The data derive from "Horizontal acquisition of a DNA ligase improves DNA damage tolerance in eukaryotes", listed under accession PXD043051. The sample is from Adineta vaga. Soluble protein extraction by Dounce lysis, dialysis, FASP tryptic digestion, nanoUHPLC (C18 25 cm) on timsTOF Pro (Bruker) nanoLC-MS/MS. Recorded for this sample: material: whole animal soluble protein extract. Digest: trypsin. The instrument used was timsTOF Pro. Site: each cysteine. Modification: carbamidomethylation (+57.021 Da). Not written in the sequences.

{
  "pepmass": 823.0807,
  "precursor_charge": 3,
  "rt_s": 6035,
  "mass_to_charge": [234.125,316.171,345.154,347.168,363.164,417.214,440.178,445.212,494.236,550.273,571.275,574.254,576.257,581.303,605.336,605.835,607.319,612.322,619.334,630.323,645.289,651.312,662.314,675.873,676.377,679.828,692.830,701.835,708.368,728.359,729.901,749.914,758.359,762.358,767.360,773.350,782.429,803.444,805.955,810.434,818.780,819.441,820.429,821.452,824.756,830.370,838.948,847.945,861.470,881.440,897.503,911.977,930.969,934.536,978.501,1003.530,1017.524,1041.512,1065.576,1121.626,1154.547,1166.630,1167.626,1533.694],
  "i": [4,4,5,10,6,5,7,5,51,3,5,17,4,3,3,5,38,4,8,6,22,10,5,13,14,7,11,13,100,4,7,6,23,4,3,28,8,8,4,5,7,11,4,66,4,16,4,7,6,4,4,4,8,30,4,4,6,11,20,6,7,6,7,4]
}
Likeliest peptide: AMLEEAQGPINFTMLLTLFGDR
Reliability: confident
Other candidates: n/a
PTMs: none
Elemental formula: C110H175N27O33S2
Calculated mass: 2466.2287 Da
Precursor mass error: -3.4 ppm
Neutral mass: 2466.220 Da
Fragment ions: 316.171 (b3+) | 345.154 (int NFT-H2O) | 347.168 (y3+) | 363.164 (int NFT) | 417.214 (a4+) | 445.212 (b4+) | 494.236 (y4+) | 574.254 (b5+) | 607.319 (y5+) | 645.289 (b6+) | 708.368 (y6+) | 773.350 (b7+) | 803.444 (y7-H2O+) | 810.434 (y14-H2O++) | 819.441 (y14++) | 821.452 (y7+) | 830.370 (b8+) | 838.948 (y15-H2O++) | 847.945 (y15++) | 911.977 (y16++) | 934.536 (y8+) | 1065.576 (y9+) | 1154.547 (b11+) | 1166.630 (y10+) | 1167.626 (y10+ M+1) | 1533.694 (b14+)